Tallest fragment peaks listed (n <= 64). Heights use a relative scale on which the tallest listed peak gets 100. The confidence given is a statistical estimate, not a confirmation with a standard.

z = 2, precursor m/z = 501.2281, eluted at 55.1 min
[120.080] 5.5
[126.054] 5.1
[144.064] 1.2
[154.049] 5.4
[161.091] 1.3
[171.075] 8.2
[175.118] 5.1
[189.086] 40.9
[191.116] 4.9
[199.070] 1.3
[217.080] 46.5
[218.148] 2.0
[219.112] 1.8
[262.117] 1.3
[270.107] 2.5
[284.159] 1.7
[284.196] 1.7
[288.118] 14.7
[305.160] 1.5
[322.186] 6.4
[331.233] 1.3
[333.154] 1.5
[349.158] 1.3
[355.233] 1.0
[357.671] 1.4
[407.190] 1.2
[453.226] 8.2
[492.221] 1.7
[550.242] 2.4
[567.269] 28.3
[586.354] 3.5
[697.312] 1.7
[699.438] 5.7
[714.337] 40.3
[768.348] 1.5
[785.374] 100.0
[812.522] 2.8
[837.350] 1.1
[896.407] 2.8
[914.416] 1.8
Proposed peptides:
1) SEAFNMFR	high, 99%
Chemical formula: C44H64N12O13S | Precursor mass error: -2.0 ppm | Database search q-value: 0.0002 | Measured neutral mass: 1000.442 Da | Order not fixed by the main ion series: none
Annotation: 175.118 [y1] | 322.186 [y2] | 453.226 [y3] | 567.269 [y4] | 714.337 [y5] | 357.671 [y5^2] | 785.374 [y6] | 914.416 [y7] | 217.080 [b2] | 288.118 [b3] | 305.160 [y2-NH3] | 550.242 [y4-NH3] | 697.312 [y5-NH3] | 349.158 [y5-NH3^2] | 768.348 [y6-NH3] | 896.407 [y7-H2O] | 199.070 [b2-H2O] | 270.107 [b3-H2O] | 189.086 [a2] | 492.221 [precursor-H2O^2] | 191.116 [int. AF-CO] | 219.112 [int. AF] | 262.117 [int. FN] | 333.154 [int. AFN] | 120.080 [imm(F)]

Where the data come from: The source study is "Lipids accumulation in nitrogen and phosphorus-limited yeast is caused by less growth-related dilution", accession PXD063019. Organisms in this study: Yarrowia lipolytica and Rhodotorula toruloides. Sample conditions: strain: IFO0880; material: cells; method: label-free data-dependent acquisition, Orbitrap Fusion Lumos. The protease here was trypsin. Spectra were acquired by HCD fragmentation.